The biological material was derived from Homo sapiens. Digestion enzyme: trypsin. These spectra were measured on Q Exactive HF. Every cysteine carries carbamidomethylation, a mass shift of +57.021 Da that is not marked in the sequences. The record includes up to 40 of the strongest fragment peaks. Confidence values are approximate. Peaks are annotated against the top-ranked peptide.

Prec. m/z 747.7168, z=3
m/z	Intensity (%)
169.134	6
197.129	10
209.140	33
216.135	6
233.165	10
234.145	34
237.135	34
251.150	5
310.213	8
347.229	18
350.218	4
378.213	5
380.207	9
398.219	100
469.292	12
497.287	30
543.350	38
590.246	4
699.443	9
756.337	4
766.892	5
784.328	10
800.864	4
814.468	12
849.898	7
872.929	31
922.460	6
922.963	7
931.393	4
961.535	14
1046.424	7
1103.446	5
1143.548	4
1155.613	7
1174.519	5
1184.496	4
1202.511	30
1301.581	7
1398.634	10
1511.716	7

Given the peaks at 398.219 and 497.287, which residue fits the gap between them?
Gap of 99.068 observed, consistent with residue mass 99.068 for valine (V).

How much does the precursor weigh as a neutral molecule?
2240.129 Da, from (m/z − 1.00728) × 3.

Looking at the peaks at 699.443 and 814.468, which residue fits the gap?
Spacing 115.025 -> aspartate (D), residue mass 115.027.

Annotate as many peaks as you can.
- 234.145: y2 +SK
- 347.229: y3 +I
- 543.350: y5 +PV
- 699.443: y7 +GV
- 814.468: y8 +D
- 961.535: y9 +F
- 1155.613: y11 +GH
- 766.892: y14²⁺ +TFE
- 872.929: y16²⁺ +PD
- 922.460: y17²⁺ +V
- 398.219: b3 +FLH
- 497.287: b4 +V
- 1143.548: b10
- 849.898: b15²⁺
- 216.135: y2-H2O
- 380.207: b3-H2O
- 233.165: a2
- 469.292: a4
- 169.134: int. VP-CO
- 197.129: int. VP
- 209.140: int. HV-CO
- 237.135: int. HV
- 251.150: int. LH
- 310.213: int. PVI
- 350.218: int. LHV
- 590.246: int. PDTFE
- 922.963: y17²⁺ isotope

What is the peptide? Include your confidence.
{"FLHVPDTFEGHFDGVPVISK": "99%"}

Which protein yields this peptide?
Inter-alpha-trypsin inhibitor heavy chain H2 (ITIH2, P19823), residues 223 to 242.

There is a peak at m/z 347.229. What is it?
The ion y3 accounts for m/z 347.229: the last 3 residues (ISK), charge 1+.

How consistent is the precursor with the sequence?
Expected m/z 747.7161; deviation +0.9 ppm.